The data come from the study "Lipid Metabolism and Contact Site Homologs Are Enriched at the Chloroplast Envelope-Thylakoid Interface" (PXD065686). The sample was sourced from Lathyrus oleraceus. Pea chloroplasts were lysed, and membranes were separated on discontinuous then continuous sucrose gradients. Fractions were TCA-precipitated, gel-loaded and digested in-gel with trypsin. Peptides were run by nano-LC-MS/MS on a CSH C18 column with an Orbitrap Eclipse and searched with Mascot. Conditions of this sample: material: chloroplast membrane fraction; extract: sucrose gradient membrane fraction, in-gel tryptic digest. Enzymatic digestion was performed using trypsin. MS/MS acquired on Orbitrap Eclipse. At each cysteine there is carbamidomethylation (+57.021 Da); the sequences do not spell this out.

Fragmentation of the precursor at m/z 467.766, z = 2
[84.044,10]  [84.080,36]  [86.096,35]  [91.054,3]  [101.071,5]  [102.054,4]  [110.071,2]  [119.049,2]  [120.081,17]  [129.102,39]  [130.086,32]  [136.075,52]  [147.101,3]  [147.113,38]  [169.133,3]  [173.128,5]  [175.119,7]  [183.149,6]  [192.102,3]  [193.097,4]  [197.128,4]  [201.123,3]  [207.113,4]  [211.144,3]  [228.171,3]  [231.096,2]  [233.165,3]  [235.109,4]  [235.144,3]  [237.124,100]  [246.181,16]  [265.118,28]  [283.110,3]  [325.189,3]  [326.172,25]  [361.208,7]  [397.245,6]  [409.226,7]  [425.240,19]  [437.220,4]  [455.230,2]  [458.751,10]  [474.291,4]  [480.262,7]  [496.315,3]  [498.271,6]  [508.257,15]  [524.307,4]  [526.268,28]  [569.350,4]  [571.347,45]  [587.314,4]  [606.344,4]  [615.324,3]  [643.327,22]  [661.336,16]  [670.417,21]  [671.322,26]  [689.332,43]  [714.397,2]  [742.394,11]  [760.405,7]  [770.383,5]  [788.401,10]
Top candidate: TYVPLDVK (prob. 0.99)
Modifications: none | Formula: C44H71N9O13 | Calculated mass: 933.5171 Da | Explained intensity: 60% | Bond coverage: 6 of 7 | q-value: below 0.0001 | Source protein: Dolichyl-diphosphooligosaccharide--protein glycosyltransferase subunit 1 (KIW84_064948, A0A9D4WD63) | Protein positions: 93-100 | Taxon: Pisum sativum
Fragment assignments:
m/z 84.08: imm(K-NH3)
m/z 86.10: imm(L/I)
m/z 129.10: y1-H2O
m/z 130.09: y1-NH3
m/z 136.08: imm(Y)
m/z 147.11: y1
m/z 169.13: int(VP-CO)
m/z 183.15: int(PL-CO)
m/z 197.13: int(VP)
m/z 211.14: int(PL)
m/z 228.17: y2-H2O
m/z 237.12: a2
m/z 246.18: y2
m/z 265.12: b2
m/z 326.17: int(PLD)
m/z 361.21: y3
m/z 425.24: int(VPLD)
m/z 474.29: y4
m/z 571.35: y5
m/z 670.42: y6